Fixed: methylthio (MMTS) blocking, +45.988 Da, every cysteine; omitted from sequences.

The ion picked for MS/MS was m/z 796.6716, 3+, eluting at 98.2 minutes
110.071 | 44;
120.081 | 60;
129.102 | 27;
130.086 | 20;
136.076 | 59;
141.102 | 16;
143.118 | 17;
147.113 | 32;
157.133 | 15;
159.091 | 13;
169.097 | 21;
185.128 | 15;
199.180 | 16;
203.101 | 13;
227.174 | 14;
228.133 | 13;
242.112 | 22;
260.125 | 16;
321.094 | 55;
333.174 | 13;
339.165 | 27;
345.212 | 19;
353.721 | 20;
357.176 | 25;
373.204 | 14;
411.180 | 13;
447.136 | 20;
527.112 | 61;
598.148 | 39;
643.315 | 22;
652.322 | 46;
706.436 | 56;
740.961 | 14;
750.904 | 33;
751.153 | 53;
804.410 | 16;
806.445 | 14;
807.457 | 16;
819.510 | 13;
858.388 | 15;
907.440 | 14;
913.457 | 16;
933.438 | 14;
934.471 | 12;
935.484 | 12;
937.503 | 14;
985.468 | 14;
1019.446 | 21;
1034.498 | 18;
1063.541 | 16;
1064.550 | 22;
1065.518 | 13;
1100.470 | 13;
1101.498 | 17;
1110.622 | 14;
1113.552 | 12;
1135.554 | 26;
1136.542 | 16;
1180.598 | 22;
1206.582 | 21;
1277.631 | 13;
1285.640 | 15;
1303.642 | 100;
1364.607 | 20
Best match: (ac)-MM(ox)CGAPSATMPATTETQEIADK
Match probability: 0.65
Other candidates: (ac)-M(ox)MCGAPSATMPATTETQEIADK - 0.30
Taxon: Rattus norvegicus; Neutral mass: 2386.993 Da
What each peak is under the best match: 147.113 y1; 333.174 y3; 804.410 y7; 1034.498 y9; 1135.554 y10; 1206.582 y11; 1303.642 y12; 652.322 y12 2+; 321.094 b2; 527.112 b4; 598.148 b5; 129.102 y1-H2O; 130.086 y1-NH3; 643.315 y12-H2O 2+; 242.112 int(SAT-H2O); 260.125 int(SAT); 357.176 int(PSAT)

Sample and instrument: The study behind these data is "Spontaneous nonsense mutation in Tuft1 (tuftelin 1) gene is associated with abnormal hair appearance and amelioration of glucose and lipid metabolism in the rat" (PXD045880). In terms of species, the sample is from Rattus norvegicus. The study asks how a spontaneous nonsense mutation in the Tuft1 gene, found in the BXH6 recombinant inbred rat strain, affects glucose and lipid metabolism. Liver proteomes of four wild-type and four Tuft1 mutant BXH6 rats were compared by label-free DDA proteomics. Experimental condition: strain: BXH6 recombinant inbred; material: liver; genotype: Tuft1 nonsense mutant. For digestion, trypsin was used. Acquisition: HCD on Orbitrap Exploris 480.